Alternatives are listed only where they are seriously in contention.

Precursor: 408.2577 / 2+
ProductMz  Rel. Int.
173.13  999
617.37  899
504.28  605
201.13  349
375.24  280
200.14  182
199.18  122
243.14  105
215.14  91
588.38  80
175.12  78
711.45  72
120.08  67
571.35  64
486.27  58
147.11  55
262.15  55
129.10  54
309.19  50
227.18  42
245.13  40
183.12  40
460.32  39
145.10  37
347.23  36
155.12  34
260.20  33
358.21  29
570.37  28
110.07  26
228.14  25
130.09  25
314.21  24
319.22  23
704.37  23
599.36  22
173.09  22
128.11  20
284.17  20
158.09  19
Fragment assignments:
m/z 129.10: y1-H2O
m/z 130.09: y1-NH3
m/z 147.11: y1
m/z 200.14: a2
m/z 228.14: b2
m/z 260.20: y2
m/z 347.23: y3
m/z 460.32: y4
m/z 570.37: y5-H2O
m/z 571.35: y5-NH3
m/z 588.38: y5
Top candidate: NIQLSLK
Estimated confidence: high, 90%
Mods: none | Molecular formula: C36H66N10O11 | Error: +11.8 ppm | Cleavages seen: 5 of 6 | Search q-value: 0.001 | Measured neutral mass: 814.501 Da

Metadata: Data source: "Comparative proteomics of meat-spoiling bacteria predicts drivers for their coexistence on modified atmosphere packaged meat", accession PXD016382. Sample conditions: material: bacterial cells; medium: meat simulation medium; time: exponential growth phase. Digestion protease: trypsin. Data were collected with HCD fragmentation on Q Exactive HF-X.